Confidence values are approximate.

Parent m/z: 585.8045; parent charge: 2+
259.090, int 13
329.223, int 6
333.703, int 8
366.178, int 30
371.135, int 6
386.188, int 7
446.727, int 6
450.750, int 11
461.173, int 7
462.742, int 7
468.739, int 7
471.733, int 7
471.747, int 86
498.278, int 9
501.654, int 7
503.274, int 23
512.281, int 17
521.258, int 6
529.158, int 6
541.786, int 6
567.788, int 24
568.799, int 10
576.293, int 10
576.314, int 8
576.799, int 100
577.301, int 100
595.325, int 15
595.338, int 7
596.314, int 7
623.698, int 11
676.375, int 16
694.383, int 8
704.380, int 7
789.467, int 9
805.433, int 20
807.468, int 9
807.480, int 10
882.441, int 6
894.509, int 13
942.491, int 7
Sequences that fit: {"EVHTKVISEE": "99%"}
PTMs: none
Chemical formula: C50H83N13O19
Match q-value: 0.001
Order not shown by the fragments: E1-V2
Fragment assignments:
259.09: y2-H2O
366.18: b3
462.74: y8-H2O++
471.75: y8++
503.27: b9-H2O++
512.28: b9++
576.29: y5
576.80: precursor-H2O++
577.30: precursor-NH3++
595.33: b5
676.38: b6-H2O
694.38: b6
704.38: y6
789.47: b7-H2O
805.43: y7
807.47: b7
894.51: b8
942.49: y8

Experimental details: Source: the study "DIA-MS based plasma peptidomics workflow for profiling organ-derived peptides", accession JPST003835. The sample was obtained from Mus musculus. Conditions of this sample: material: muscle; extract: endogenous peptide extract. The peptides under study were measured in the absence of a protease digestion step. Data were collected on timsTOF HT.